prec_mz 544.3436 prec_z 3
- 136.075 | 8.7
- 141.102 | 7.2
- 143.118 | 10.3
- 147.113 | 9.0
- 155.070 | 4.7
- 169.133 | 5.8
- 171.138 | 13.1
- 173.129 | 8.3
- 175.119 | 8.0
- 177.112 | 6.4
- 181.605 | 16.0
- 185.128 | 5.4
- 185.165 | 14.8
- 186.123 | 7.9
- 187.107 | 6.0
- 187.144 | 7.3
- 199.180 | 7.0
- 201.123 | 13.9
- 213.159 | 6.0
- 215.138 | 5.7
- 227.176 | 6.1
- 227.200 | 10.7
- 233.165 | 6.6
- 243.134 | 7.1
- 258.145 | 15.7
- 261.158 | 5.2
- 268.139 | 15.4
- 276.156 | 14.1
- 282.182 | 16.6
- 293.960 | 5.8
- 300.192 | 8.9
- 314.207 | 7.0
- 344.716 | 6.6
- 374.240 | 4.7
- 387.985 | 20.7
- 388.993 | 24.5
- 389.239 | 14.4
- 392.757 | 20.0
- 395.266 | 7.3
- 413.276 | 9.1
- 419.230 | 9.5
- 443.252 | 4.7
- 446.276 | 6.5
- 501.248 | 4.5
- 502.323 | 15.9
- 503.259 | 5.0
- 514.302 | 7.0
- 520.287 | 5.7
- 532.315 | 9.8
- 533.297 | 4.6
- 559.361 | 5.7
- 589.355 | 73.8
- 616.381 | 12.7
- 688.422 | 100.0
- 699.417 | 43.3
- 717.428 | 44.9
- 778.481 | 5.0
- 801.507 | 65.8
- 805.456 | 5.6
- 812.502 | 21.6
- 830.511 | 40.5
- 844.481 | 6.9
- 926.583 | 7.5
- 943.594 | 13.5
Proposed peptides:
1. (+57.02)-KLFIGTILVSLIEK - likely, 70%
2. K(+57.02)LFIGTILVSLIEK - long shot, 20%
Protein match: Transcription-associated protein 1 (Nipped-A, Q8I8U7)
Taxon: Drosophila melanogaster
Precursor neutral mass: 1630.009 Da
Peak annotations under the best match: b2-H2O(2+) at 141.102, y1 at 147.113, int SL-CO at 173.129, int LV-CO at 185.165, b1 at 186.123, int VS at 187.107, int TI-CO at 187.144, int IL-CO at 199.180, int SL at 201.123, int LV at 213.159, int TI at 215.138, int IL at 227.176, int LF-CO at 233.165, int IE at 243.134, y2-H2O at 258.145, int LF at 261.158, y2 at 276.156, b2-NH3 at 282.182, int LVS at 300.192, int SLI at 314.207, y6(2+) at 344.716, y3 at 389.239, int ILVS at 413.276, int FIGT at 419.230, int SLIE at 443.252, b3 at 446.276, y4 at 502.323, b4 at 559.361, y5 at 589.355, b5 at 616.381, y6 at 688.422, b6-H2O at 699.417, b6 at 717.428, y7 at 801.507, b7-H2O at 812.502, b7 at 830.511, b8 at 943.594

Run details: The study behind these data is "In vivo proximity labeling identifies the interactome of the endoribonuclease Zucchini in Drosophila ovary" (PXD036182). Source organism: Drosophila melanogaster. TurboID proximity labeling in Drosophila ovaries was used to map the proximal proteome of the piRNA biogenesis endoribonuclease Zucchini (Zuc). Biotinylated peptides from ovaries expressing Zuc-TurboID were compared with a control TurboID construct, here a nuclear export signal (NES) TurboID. Experimental condition: material: ovary; genotype: transgenic Zucchini-TurboID; treatment: bait: Zucchini-TurboID; extract: streptavidin-enriched biotinylated peptides. The enzyme used for digestion was trypsin. The mass spectrometer used was Orbitrap Eclipse, with HCD as the fragmentation method.